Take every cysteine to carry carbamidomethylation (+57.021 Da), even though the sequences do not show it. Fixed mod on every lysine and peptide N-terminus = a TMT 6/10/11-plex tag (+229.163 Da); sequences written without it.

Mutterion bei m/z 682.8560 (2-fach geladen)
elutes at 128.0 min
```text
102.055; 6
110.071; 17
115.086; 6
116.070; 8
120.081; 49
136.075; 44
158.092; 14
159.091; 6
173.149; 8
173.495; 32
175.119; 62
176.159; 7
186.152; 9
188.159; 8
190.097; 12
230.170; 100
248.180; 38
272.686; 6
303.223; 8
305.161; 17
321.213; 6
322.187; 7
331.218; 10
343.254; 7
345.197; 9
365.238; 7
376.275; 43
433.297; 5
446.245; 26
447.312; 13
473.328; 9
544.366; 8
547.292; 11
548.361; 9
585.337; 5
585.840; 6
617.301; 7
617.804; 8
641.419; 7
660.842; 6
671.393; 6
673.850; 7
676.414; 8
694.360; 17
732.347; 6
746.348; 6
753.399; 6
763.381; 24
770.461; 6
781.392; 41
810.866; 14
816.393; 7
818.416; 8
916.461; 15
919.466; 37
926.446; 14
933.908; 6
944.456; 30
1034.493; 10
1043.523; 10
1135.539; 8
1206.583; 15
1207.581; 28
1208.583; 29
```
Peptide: TDTFSYVFR, 99%
PTMs: only the fixed ones; Chemical formula: C61[13C]4H94N13[15N]O18; Calculated mass: 1363.6975 Da; Precursor mass error: -0.0 ppm; Residues the ladder does not order: none
Explained peaks: {"Imm-F": 120.081, "Imm-Y": 136.075, "y1-NH3": 158.092, "y1": 175.119, "cleaved tag": 230.170, "a1": 303.223, "y2-NH3": 305.161, "y2": 322.187, "b1": 331.218, "b2": 446.245, "b3": 547.292, "prec-H2O++": 673.850, "b4": 694.360, "a5": 753.399, "b5-H2O": 763.381, "b5": 781.392, "y6": 818.416, "a6": 916.461, "y7": 919.466, "b6-H2O": 926.446, "b6": 944.456, "y8": 1034.493, "b7": 1043.523}

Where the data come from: The sample originates from Sus scrofa domesticus. Experimental condition: strain: Large White; material: myocardial tissue. Digest: trypsin. Mass spectrometer Orbitrap Fusion, fragmentation HCD.